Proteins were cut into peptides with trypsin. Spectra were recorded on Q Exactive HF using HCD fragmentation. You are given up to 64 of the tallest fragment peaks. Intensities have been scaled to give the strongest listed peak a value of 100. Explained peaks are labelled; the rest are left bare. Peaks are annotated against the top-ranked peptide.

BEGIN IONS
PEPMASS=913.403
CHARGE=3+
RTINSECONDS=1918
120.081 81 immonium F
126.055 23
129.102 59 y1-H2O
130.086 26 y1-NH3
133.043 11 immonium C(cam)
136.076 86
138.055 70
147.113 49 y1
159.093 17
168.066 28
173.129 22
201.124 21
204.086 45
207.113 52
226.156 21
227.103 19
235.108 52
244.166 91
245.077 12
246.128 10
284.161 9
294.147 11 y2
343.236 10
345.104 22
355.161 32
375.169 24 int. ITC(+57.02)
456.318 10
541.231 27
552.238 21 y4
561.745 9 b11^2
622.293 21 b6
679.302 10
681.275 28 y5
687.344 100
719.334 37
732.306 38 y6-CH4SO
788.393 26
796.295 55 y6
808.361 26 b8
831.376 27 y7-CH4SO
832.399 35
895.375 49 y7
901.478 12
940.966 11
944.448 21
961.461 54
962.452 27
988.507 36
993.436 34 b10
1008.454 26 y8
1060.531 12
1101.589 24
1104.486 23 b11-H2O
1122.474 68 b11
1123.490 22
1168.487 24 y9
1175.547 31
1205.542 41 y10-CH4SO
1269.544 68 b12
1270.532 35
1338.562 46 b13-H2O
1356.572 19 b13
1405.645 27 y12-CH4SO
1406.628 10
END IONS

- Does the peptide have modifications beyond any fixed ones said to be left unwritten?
  Yes, namely carbamidomethylation on C16 and oxidation on M23.

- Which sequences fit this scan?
  1. ADVQAHGEGQEFSITC(+57.02)LVDEEEM(+15.99)K, 0.99